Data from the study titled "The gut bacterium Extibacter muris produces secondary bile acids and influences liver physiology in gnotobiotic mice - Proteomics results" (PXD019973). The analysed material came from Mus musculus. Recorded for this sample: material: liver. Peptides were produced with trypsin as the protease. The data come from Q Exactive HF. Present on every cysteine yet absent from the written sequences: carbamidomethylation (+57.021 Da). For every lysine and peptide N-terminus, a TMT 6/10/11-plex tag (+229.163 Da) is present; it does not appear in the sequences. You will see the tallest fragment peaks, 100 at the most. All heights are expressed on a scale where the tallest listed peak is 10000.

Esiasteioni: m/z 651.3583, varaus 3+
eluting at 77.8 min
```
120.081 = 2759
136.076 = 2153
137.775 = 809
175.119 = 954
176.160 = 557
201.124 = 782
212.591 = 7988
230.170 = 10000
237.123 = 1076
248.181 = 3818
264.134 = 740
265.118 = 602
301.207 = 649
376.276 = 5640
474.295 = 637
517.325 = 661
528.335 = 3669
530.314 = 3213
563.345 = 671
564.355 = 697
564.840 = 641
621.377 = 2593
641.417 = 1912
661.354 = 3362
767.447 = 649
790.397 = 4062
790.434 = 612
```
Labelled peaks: y(1)+ at 376.276, y(3)+ at 564.355, y(4)+ at 621.377, b(1)+ at 301.207, b(4)+ at 530.314, b(5)+ at 661.354, b(6)+ at 790.397, imm F at 120.081, whole tag at 230.170
Best candidate: ATAGMEPPSLFGSTK [0.99]
Precursor error: +2.1 ppm; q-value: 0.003; Protein: Nuclear pore complex protein Nup50 (Nup50, Q9JIH2); Location: 215-229; Organism: Mus musculus; Neutral mass: 1951.053 Da; Order taken from the database: T2-G4, P7-F11, S13-T14